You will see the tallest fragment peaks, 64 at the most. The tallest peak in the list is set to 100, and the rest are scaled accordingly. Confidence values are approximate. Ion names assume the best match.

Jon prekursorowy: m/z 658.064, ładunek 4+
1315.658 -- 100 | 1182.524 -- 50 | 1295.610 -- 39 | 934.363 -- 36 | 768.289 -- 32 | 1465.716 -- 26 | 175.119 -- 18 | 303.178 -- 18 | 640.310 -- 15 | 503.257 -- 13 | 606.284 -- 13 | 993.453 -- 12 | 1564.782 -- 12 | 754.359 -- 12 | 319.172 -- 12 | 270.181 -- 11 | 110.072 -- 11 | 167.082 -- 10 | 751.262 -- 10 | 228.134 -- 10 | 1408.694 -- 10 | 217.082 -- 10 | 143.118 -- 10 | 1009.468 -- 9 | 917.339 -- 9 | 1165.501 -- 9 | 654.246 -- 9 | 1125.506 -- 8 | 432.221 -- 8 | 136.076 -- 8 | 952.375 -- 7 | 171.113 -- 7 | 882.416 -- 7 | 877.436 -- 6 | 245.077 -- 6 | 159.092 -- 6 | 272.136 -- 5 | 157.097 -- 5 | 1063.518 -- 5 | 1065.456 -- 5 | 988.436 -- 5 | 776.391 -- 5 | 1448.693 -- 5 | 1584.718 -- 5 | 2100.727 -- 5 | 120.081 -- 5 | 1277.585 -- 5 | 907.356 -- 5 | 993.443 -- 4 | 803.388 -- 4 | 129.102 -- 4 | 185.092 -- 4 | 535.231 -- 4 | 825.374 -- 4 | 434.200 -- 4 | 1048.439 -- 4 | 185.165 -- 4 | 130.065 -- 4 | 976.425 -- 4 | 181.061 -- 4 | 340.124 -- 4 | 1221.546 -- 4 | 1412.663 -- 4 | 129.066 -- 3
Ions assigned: [(175.119, "y1 +R"), (303.178, "y2 +Q"), (432.221, "y3 +E"), (503.257, "y4 +A"), (640.310, "y5 +H"), (754.359, "y6 +N"), (882.416, "y7 +Q"), (1125.506, "y9 +DQ"), (1182.524, "y10 +G"), (1295.610, "y11 +L"), (1408.694, "y12 +I"), (1465.716, "y13 +G"), (1564.782, "y14 +V"), (340.124, "b3 +DSH"), (654.246, "b6 +GEQ"), (768.289, "b7 +N"), (952.375, "b9 +PS"), (1065.456, "b10 +I"), (1221.546, "b12 +VG"), (993.453, "y8-NH3"), (1165.501, "y10-NH3"), (1448.693, "y13-NH3"), (751.262, "b7-NH3"), (934.363, "b9-H2O"), (1048.439, "b10-NH3"), (129.102, "internal VG-CO"), (143.118, "internal GI-CO"), (157.097, "internal VG"), (167.082, "internal PS-H2O"), (171.113, "internal GI"), (185.092, "internal PS"), (270.181, "internal IVG"), (110.072, "immonium H")]
Proposed sequence: DSHGEQNPSIVGILGDQQNHAEQR (confidence 99%)
Molecular formula: C107H169N37O41
Calculated monoisotopic mass: 2628.2277 Da
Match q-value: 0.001
Neutral mass: 2628.227 Da
Order taken from the database: D1-H3, G4-Q6, P8-S9, D16-Q17

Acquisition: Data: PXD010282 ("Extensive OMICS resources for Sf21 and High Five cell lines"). The study's record names Spodoptera frugiperda and Trichoplusia ni. The sample: strain: Sf21; material: cells; extract: tryptic peptides, high pH reversed-phase prefractionated; method: MaxQuant Andromeda peak list, HCD FTMS. Digestion protease: trypsin. The software merged each recognised isotope cluster into one peak at charge 1.